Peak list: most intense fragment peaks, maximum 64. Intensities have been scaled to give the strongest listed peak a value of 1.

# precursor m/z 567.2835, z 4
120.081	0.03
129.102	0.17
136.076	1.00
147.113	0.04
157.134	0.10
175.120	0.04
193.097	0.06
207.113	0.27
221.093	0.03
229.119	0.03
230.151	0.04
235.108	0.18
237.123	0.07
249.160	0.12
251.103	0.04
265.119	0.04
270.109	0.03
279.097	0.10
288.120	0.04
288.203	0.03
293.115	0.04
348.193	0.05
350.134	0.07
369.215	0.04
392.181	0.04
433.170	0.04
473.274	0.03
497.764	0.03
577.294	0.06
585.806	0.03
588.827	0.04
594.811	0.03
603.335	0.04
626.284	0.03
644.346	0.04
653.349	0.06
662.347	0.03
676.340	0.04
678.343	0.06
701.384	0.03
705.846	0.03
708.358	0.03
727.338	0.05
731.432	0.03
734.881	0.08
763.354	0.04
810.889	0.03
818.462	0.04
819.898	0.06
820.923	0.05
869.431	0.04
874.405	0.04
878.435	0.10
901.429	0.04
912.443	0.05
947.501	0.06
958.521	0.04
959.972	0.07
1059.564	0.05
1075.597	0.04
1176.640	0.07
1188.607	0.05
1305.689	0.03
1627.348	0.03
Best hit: YALYDATYETKESKKEDLV
Match probability: 0.99
Competing matches: none close
Modifications: none
Elemental formula: C102H156N22O36
Theoretical neutral mass: 2265.1053 Da
Mass error: -0.2 ppm
Matched intensity: 65%
Backbone bonds with an ion: 12 of 18
Peaks accounted for:
  136.076 imm Y
  207.113 a2
  235.108 b2
  878.435 y15++
  279.097 YD internal
  734.881 y12++
  237.123 TY-CO internal
  959.972 y16++
  1176.640 y10
  350.134 YDA internal
  653.349 y11++
  947.501 y8
  348.193 b3
  820.923 y14++
  392.181 LYD internal
  869.431 y15-H2O++
  818.462 y7
  588.827 y10++
  603.335 y5
  644.346 y11-H2O++
  293.115 YE internal
  230.151 TK internal
  265.119 TY internal
  251.103 YD-CO internal
  288.120 DAT internal
  1075.597 y9
  473.274 KESK internal
  229.119 DL internal
  1305.689 y11
  731.432 y6
  626.284 b5
  270.109 DAT-H2O internal

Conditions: The sample was taken from Homo sapiens. Conditions of this sample: clinical group: histologically normal; time: adult; material: natural killer cells; extract: basic reversed-phase peptide fractionation; method: basic reversed-phase fractionation, LTQ Orbitrap Elite; fraction: 23. Peptide fragmentation: HCD.